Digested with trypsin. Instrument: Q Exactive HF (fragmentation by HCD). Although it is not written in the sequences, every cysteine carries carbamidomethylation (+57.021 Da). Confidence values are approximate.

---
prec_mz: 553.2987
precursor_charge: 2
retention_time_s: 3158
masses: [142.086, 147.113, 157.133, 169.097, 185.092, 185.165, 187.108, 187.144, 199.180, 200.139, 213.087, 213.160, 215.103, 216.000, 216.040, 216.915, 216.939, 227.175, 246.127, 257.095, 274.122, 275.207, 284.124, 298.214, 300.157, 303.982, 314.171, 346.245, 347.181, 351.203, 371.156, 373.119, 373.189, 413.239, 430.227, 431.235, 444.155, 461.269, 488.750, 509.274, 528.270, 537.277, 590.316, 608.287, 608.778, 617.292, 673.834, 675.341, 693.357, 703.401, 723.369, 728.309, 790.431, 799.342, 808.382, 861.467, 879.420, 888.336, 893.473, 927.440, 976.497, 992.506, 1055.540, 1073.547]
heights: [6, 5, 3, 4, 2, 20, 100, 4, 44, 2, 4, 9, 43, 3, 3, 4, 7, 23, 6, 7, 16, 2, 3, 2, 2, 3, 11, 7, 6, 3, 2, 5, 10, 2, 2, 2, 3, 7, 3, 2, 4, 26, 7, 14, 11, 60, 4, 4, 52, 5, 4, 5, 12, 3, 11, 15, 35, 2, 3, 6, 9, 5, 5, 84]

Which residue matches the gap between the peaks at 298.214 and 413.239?
The separation is 115.025, consistent with aspartate (D) at residue mass 115.027.

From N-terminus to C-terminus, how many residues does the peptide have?
Residue count: 11.

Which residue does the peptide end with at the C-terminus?
That is lysine (K).

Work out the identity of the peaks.
147.113 = y1 +K, 351.203 = y3 +FG, 509.274 = y5 +GT, 693.357 = y7 +PS, 347.181 = y7(2+), 808.382 = y8 +D, 879.420 = y9 +A, 992.506 = y10 +L, 227.175 = b2 +LL, 298.214 = b3 +A, 413.239 = b4 +D, 187.108 = y2-17, 675.341 = y7-18, 199.180 = a2, 284.124 = int. ADP, 300.157 = int. LAD, 371.156 = int. ADPS

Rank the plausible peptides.
LLADPSGTFGK [0.99]

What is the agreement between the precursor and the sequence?
The theoretical value, m/z 553.2980, yields a relative error of +1.2 ppm.

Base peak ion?
m/z: 187.108 | Ion: y2-17 | Description: the last 2 residues (GK), charge 1+ after loss of ammonia

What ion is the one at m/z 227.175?
You are looking at b2 at m/z 227.175, which corresponds to the first 2 residues (LL), charge 1+.